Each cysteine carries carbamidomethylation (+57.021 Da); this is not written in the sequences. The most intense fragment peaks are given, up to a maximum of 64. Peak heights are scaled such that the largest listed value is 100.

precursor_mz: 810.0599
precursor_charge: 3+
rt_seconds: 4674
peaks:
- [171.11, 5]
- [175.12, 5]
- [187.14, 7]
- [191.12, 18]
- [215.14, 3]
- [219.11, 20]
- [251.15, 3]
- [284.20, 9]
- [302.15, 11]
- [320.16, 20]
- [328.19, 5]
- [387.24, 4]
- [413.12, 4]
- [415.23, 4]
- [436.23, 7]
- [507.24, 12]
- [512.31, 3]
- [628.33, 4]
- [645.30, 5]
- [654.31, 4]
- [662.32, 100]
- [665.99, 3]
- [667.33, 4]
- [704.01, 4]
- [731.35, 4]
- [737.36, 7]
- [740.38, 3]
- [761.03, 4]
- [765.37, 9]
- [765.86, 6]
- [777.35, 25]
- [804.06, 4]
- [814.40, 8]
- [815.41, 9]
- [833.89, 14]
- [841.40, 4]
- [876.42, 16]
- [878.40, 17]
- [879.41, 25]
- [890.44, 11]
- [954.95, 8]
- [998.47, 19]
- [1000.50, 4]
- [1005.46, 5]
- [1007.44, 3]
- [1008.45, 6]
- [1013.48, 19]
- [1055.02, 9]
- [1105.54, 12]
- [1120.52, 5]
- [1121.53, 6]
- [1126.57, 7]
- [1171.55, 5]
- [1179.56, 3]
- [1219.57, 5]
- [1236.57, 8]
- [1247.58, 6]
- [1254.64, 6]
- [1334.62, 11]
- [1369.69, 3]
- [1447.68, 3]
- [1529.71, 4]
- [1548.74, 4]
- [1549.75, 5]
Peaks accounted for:
y1 175.12
y3 436.23
y5 662.32
y6 777.35
y7 876.42
y8 1013.48
y8++ 507.24
y9 1126.57
y10 1254.64
y11 1369.69
y12 1529.71
y12++ 765.37
y13++ 833.89
y14++ 890.44
y15++ 954.95
y16++ 998.47
y17++ 1055.02
y18++ 1105.54
y18+++ 737.36
y19+++ 761.03
b2 219.11
b3 320.16
y5-NH3 645.30
b3-H2O 302.15
b4-H2O 415.23
a2 191.12
prec-H2O+++ 804.06
internal-TL-CO 187.14
internal-TL 215.14
internal-LH 251.15
internal-HCD 413.12
Candidate peptides:
1) FATLSELHCDKLHVDPENFR 99%
Modifications: only the fixed ones
Molecular formula: C107H162N30O33S
Calculated monoisotopic mass: 2427.1641 Da
Backbone bonds with an ion: 17 of 19
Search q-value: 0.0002
Protein's organism: Homo sapiens
Observed mass: 2427.158 Da
Peptide ends: one end was not made by the enzyme

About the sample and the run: organism=Homo sapiens. Proteolytic enzyme: trypsin. Spectra were acquired on Orbitrap Fusion Lumos.